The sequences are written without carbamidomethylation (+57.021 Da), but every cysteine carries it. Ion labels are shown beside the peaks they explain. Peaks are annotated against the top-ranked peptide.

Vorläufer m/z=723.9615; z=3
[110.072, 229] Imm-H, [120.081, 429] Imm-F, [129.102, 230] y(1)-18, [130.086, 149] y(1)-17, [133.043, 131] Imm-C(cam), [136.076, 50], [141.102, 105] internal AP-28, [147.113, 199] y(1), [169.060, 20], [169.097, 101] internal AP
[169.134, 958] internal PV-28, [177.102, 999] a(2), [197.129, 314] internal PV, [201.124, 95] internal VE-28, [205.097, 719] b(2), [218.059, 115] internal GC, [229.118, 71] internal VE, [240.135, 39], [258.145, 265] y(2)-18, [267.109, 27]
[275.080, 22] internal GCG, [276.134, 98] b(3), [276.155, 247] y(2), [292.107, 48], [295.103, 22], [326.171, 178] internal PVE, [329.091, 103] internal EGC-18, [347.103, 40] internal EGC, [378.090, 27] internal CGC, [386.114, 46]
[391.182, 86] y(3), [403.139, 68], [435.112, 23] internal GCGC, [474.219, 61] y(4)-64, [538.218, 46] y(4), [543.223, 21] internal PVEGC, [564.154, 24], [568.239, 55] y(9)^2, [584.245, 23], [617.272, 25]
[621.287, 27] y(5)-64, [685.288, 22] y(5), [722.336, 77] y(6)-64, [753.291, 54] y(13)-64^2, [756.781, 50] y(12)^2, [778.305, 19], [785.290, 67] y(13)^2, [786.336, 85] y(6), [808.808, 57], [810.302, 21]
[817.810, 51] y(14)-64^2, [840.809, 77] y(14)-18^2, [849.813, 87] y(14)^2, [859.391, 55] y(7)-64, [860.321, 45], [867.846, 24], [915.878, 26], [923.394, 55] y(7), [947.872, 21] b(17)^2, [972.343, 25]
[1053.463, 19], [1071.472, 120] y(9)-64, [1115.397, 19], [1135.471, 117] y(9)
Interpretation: GFAPVEGCGCPDHTFM[+15.9949]DEK
Conf.: 99%
Alternative assignments: -
Modifications: oxidation on M16; Chemical formula: C91H132N24O32S3; Calculated mass: 2168.8602 Da; Mass error: +1.2 ppm; Bond coverage: 13 of 18; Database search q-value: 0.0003; Protein: Mucin-2 (Muc2, Q80Z19); Residues: 689-707; Precursor neutral mass: 2168.863 Da; Order not fixed by the main ion series: G1-F2, P4-V5, C8-C10, P11-D12

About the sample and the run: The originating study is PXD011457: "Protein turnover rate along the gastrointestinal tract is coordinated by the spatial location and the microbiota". The analysed material came from Mus musculus. Sample conditions: fraction: SAX fraction pH 3. The digest was prepared with trypsin. Fragmentation used: HCD.